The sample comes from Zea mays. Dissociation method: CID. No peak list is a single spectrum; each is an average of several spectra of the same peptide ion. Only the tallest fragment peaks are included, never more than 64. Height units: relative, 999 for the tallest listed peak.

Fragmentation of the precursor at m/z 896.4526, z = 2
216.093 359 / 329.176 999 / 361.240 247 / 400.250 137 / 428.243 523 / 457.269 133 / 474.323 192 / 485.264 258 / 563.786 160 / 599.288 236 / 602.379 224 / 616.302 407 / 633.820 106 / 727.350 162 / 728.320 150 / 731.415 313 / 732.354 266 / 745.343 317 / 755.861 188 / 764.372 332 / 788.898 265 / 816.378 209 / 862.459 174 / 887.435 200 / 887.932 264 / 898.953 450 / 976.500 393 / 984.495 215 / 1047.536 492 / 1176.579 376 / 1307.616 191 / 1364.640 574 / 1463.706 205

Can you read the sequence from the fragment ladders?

From precursor m/z 896.4526 and charge 2+, the neutral mass comes to 1790.891 Da.

y ladder from the C-terminus, baseline water + proton = 19.018:
y 361.240: +342.222 = a gap (residues unknown)
y 474.323: +113.083 = L/I
y 602.379: +128.056 = Q
y 731.415: +129.036 = E
y 862.459: +131.044 = M
y 976.500: +114.041 = N
y 1047.536: +71.036 = A
y 1176.579: +129.043 = E
y 1307.616: +131.037 = M
y 1364.640: +57.024 = G
y 1463.706: +99.066 = V
Step from the last y ion to MH+: 328.19 = a gap (residues unknown)

Reading from the N-terminal end, the b series starts at a proton (1.007):
b2 216.093: +215.086 = maybe N + T, or Q + S; order not shown
b3 329.176: +113.083 = L/I
b4 428.243: +99.067 = V
b5 485.264: +57.021 = G
b6 616.302: +131.038 = M
b7 745.343: +129.041 = E
b8 816.378: +71.035 = A

Partial sequence: <215.086>LVGMEANMEQL<342.222>. L stands for leucine or isoleucine, which have the same mass.

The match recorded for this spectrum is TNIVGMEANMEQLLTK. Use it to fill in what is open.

215.086 = TN (calculated 215.091)
342.222 = LTK (calculated 342.227)
Peptide mass: 1790.891 Da (calculated).

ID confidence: 99%
Peaks accounted for: b3 = 329.18; y12 = 1364.64; b4 = 428.24; y9 = 1047.54; b6 = 616.30; y8 = 976.50; y10 = 1176.58; b2 = 216.09; b7 = 745.34; y6 = 731.42; y13++ = 732.35; y14++ = 788.90; prec-NH3++ = 887.93; b5 = 485.26; y3 = 361.24; y5 = 602.38; b8 = 816.38; y13 = 1463.71; prec-H2O++ = 887.44; y4 = 474.32; y11 = 1307.62; y7 = 862.46; b7-NH3 = 728.32; a4 = 400.25; a5 = 457.27